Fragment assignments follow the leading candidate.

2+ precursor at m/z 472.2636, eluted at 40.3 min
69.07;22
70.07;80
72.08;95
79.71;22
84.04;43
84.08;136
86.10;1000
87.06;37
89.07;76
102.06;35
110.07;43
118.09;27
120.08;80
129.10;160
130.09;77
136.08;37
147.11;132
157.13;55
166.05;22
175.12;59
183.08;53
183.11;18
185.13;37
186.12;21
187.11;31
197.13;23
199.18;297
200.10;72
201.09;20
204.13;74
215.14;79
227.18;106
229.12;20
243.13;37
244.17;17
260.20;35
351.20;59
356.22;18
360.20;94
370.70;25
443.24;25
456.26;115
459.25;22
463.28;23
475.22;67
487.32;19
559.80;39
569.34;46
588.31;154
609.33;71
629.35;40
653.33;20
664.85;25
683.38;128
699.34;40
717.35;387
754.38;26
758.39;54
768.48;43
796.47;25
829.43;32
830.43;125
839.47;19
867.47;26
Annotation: 86.10 L/I immonium; 717.35 y(6); 199.18 a(2); 588.31 y(5); 830.43 y(7); 227.18 b(2); 360.20 y(3); 215.14 int. LE-CO; 475.22 y(4); 175.12 y(1); 84.04 E-H2O immonium; 699.34 y(6)-H2O; 243.13 int. LE; 87.06 N immonium; 102.06 E immonium; 356.22 b(3)
Sequence: ILEIDNAR, very strong, 99%
Modifications: none
Elemental formula: C40H70N12O14
Calculated mass: 942.5134 Da
Backbone bonds with an ion: 6 of 7
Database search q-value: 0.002
Precursor neutral mass: 942.513 Da

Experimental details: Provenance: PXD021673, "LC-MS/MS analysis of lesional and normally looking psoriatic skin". Derived from Homo sapiens. Sample details: material: healthy skin; clinical group: healthy volunteer. Proteins were proteolysed with trypsin. Setup: Q Exactive, HCD.